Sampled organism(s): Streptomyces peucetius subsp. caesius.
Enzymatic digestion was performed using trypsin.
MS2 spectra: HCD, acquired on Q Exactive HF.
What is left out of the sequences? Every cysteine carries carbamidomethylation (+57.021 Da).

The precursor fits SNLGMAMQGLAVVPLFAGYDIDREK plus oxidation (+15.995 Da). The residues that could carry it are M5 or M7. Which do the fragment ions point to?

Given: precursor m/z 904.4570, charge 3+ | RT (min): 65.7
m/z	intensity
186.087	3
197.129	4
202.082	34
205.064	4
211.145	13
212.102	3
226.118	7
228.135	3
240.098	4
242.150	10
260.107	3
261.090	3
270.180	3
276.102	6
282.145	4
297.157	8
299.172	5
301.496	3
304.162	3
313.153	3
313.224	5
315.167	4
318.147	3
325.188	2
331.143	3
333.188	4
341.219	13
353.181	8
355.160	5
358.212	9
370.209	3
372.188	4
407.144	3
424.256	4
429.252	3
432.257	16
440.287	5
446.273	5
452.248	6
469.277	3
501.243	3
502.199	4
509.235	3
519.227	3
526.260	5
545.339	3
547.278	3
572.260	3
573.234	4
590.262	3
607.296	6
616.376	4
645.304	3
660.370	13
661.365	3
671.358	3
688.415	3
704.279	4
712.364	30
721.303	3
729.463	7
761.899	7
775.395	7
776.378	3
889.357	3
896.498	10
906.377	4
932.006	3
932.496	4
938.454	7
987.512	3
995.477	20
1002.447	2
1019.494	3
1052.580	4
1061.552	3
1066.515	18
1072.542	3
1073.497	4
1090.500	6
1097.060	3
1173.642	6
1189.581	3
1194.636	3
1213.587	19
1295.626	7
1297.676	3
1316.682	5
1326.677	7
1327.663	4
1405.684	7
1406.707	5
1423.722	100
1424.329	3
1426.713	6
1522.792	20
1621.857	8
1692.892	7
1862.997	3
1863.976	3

The site of modification is M5; the peptide is SNLGM[Oxidation]AMQGLAVVPLFAGYDIDREK. M5, not M7, is consistent with b5 at 519.227, b6 at 590.262 and y19++ at 1061.552.

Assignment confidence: 99%
Ion assignments: y12 1423.72; b2 202.08; y12++ 712.36; y8 995.48; y13 1522.79; y10 1213.59; y9 1066.52; y3 432.26; y5 660.37; int(PL) 211.15; int(GLAV) 341.22; int(GLA) 242.15; int(PLF) 358.21; b3-H2O 297.16; y14 1621.86; y6 775.40; y13++ 761.90; y11 1326.68; y15 1692.89; y7 938.45; int(GM[Oxidation]A) 276.10; b11 1090.50; y10++ 607.30; y12-NH3 1406.71; b4-NH3 355.16; int(QGL) 299.17; b6-CH4SO 526.26; b6-NH3 573.23; b5-NH3 502.20; int(GM[Oxidation]) 205.06; int(VP) 197.13; b7-NH3 704.28; b3 315.17; b9 906.38; b4 372.19; b6 590.26; int(QGLA) 370.21; y4 547.28; int(LGM[Oxidation]) 318.15; y17++ 932.01; b5 519.23; y18-NH3++ 987.51; y19++ 1061.55; int(QG) 186.09; y20++ 1097.06; int(GM[Oxidation]AM) 407.14; int(MQ) 260.11; int(AMQ) 331.14; int(PLFA) 429.25; y17 1863.00; b9-NH3 889.36; b12 1189.58; int(NL) 228.14; b7 721.30; int(AVV) 270.18; b10-NH3 1002.45